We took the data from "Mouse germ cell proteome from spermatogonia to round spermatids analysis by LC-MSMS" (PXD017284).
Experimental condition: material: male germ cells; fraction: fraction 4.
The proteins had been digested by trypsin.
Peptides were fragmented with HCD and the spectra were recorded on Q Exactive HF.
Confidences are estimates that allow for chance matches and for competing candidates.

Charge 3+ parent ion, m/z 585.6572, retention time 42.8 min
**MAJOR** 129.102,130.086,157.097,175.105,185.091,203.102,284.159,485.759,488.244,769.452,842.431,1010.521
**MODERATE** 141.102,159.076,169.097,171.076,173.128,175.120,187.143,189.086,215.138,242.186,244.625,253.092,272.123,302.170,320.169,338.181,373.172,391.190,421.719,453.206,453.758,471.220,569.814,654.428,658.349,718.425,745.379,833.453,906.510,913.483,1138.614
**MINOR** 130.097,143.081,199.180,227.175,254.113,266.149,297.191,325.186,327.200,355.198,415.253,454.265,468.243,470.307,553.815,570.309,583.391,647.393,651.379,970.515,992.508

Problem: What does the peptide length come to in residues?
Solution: Length: 17 residues.

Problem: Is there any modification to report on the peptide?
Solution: No, nothing to report.

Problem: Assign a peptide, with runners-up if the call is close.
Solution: TTSTLLKPAPSGLPSER
Conf.: 0.99

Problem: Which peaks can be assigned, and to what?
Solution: 141.102 internal PA-CO, 169.097 internal PA, 171.076 internal TS-H2O, 175.105 a2+, 175.120 y1+, 185.091 b2-H2O+, 187.143 internal TL-CO, 189.086 internal TS, 199.180 internal LL-CO, 203.102 b2+, 215.138 internal TL, 227.175 internal LL, 242.186 internal LK, 244.625 y4++, 266.149 internal PAP, 272.123 b3-H2O+, 284.159 internal STL-H2O, 297.191 internal KPA, 302.170 internal STL, 355.198 internal PSGL, 373.172 b4-H2O+, 415.253 internal STLL, 421.719 y8++, 471.220 y4-NH3+, 488.244 y4+, 569.814 y11++, 658.349 y6+, 745.379 y7+, 842.431 y8+, 992.508 y10-H2O+, 1010.521 y10+, 1138.614 y11+
Apparently also in the isolation window: SLHDAIM[+15.9949]IVR [z=2] - 338.181 b3+, 453.206 b4+, 718.425 y6+, 833.453 y7+, 970.515 y8+